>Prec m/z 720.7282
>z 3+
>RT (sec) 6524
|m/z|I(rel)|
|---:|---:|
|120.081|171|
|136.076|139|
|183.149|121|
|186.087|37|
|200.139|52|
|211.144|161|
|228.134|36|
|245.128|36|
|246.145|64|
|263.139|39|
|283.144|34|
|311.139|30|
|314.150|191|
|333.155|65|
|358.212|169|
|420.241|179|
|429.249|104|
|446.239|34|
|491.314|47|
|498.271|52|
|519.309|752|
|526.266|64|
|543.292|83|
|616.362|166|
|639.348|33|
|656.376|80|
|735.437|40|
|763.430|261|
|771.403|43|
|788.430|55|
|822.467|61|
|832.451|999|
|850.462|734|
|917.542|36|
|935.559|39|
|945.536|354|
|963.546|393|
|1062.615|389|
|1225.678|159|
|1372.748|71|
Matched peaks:
- 120.081: imm. F
- 136.076: imm. Y
- 183.149: internal-PL-28
- 186.087: internal-AN
- 211.144: internal-PL
- 228.134: y2-18
- 245.128: internal-PF
- 246.145: y2
- 263.139: internal-VY
- 283.144: internal-YF-28
- 311.139: internal-YF
- 333.155: internal-FAN
- 358.212: internal-FPL
- 420.241: b1
- 429.249: internal-PLFA
- 446.239: internal-LFAN
- 491.314: a2
- 519.309: b2
- 543.292: internal-PLFAN
- 616.362: b3
- 656.376: internal-PLFANL
- 735.437: a4
- 763.430: b4
- 771.403: y7-17
- 788.430: y7
- 822.467: a5
- 832.451: b5-18
- 850.462: b5
- 945.536: b6-18
- 963.546: b6
- 1062.615: b7
- 1225.678: b8
- 1372.748: b9
Interpretation: [+304.2071]-DVPFSIVYFPLFANLN (very high, 99%)
PTMs: a TMTpro tag on the N-terminus | Precursor mass error: +0.0 ppm | Share of listed intensity explained: 93% | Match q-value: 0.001 | Source protein: Mitochondrial glutamate carrier 1 (Slc25a22, A0A0G2K5L2) | Location: 197-212 | Measured neutral mass: 2159.163 Da | Cleavage: one end was not made by the enzyme | Residues the ladder does not order: P10-N14, L15-N16

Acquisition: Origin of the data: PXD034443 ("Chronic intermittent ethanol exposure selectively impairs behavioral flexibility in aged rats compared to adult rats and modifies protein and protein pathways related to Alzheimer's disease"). Species: Rattus norvegicus. Experimental condition: material: hippocampus; time: young adult (8 weeks old at start); tmt mix: ethanol gavage and water gavage rats; fraction: 22. Proteins were cut into peptides with trypsin. The spectra were recorded on Q Exactive HF.